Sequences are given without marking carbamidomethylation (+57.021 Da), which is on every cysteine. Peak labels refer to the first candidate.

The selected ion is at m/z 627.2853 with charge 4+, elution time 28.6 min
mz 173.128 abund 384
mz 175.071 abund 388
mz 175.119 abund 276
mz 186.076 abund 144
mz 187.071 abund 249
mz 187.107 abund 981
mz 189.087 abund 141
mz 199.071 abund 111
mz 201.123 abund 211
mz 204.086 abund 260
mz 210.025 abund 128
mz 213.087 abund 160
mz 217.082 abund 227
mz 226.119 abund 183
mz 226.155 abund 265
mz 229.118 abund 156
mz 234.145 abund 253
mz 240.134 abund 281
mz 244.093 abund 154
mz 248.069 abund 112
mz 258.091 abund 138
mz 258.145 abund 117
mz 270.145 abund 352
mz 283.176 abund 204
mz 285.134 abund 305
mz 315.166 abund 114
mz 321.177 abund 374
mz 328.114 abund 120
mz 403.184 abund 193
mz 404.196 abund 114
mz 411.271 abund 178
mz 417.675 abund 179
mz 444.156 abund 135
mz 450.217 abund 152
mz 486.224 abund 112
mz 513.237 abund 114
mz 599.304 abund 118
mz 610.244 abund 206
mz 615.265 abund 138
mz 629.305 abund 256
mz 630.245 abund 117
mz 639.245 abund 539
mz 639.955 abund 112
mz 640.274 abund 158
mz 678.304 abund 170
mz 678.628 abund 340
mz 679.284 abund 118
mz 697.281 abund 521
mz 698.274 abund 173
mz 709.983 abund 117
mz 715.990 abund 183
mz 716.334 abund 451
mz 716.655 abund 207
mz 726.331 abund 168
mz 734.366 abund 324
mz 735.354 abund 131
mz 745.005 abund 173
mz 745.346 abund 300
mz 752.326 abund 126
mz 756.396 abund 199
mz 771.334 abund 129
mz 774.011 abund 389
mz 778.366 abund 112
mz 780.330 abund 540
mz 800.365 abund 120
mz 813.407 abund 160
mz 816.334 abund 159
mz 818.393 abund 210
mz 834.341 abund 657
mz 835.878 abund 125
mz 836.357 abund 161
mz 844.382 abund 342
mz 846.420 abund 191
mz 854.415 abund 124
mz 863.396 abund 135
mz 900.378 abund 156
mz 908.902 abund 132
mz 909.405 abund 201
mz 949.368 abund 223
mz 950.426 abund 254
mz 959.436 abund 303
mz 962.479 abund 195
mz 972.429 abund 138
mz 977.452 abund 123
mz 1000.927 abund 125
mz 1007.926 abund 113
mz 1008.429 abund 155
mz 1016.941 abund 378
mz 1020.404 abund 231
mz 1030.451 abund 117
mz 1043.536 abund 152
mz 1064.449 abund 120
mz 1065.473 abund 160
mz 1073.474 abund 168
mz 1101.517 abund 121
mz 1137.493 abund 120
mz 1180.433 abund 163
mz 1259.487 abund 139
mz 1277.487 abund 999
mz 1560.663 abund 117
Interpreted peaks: y2 = 234.145; y3 = 321.177; y4 = 450.217; y5 = 610.244; y6 = 697.281; y7 = 834.341; y7²⁺ = 417.675; y8 = 949.368; y9 = 1020.404; y10 = 1180.433; y11 = 1277.487; y11²⁺ = 639.245; y14²⁺ = 780.330; y15²⁺ = 844.382; y16²⁺ = 908.902; y17²⁺ = 959.436; y17³⁺ = 639.955; y18²⁺ = 1016.941; y18³⁺ = 678.304; y19²⁺ = 1073.474; y19³⁺ = 715.990; y20³⁺ = 745.005; y21³⁺ = 774.011; b2 = 187.107; y7-H2O = 816.334; y11-H2O = 1259.487; y11-H2O²⁺ = 630.245; y14-H2O²⁺ = 771.334; y15-NH3²⁺ = 835.878; y16-NH3²⁺ = 900.378; y17-H2O²⁺ = 950.426; y18-H2O²⁺ = 1007.926; y18-NH3²⁺ = 1008.429; b14-NH3²⁺ = 735.354; internal SL-CO = 173.128; internal SS = 175.071; internal AD = 187.071; internal DT-CO = 189.087; internal DT-H2O = 199.071; internal SL = 201.123; internal DT = 217.082; internal PK = 226.155; internal LD = 229.118; internal EK-H2O = 240.134; internal SC = 248.069; internal PC = 258.091; internal EK = 258.145; internal KGP = 283.176; internal EKG = 315.166; internal SSLD = 403.184; internal KGPK = 411.271; internal PCAD = 444.156; y16²⁺ 13C = 909.405
Assignment: SVSSLDTEKGPKPCADHSCESSK
ID confidence: 99%
PTMs: only the fixed ones
Formula: C100H164N30O41S2
Precursor error: +0.4 ppm
Matched intensity: 62%
Bond coverage: 18 of 22
Taxon: Ovis aries
Observed mass: 2505.112 Da
Termini: one end was not made by the enzyme
Order not fixed by the main ion series: S1-V2, G10-K12, S22-K23

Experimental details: Sample from Ovis aries. Washed sperm lysed in urea buffer, acetone-precipitated, reduced with DTT, alkylated with iodoacetamide, trypsin digested, C18 desalted; nano-UHPLC C18 with 170 min gradient, Q Exactive Plus, positive-mode DDA top-20 HCD, technical duplicates. Experimental condition: strain: hair sheep. The peptides result from digestion with trypsin. Acquisition was done on Q Exactive Plus.